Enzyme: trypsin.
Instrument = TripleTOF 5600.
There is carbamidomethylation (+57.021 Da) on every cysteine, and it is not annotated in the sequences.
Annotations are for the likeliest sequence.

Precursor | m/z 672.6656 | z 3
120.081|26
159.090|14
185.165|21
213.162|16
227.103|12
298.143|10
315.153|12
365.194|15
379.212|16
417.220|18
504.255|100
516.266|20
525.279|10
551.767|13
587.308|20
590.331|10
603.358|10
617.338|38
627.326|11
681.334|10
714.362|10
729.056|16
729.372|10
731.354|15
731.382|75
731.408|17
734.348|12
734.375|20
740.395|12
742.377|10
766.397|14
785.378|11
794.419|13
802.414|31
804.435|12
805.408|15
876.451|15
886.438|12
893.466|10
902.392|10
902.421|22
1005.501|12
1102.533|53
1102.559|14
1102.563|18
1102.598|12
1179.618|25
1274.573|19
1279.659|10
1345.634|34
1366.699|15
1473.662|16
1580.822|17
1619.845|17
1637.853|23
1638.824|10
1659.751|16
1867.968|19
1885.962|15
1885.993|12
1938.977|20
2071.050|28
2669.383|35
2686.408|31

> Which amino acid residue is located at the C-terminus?
R, arginine.

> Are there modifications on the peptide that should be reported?
Modifications to report: none.

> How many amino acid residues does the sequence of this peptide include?
Residues: 19.

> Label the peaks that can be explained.
379.212 y3 +FGR
516.266 y4 +H
587.308 y5 +A
734.375 y6 +F
805.408 y7 +A
876.451 y8 +A
1005.501 y9 +E
1102.533 y10 +P
551.767 y10^2+
1274.573 y12 +GD
1345.634 y13 +A
1473.662 y14 +Q
1659.751 y15 +W
902.421 y17^2+ +GS
213.162 b2 +IV
742.377 b7
525.279 b5-H2O
185.165 a2
120.081 imm F
159.090 imm W

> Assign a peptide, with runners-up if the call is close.
- IVGSWQAGDPEAAFAHFGR, 90%

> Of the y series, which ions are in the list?
y3, y4, y5, y6, y7, y8, y9, y10, y12, y13, y14, y15 and y17.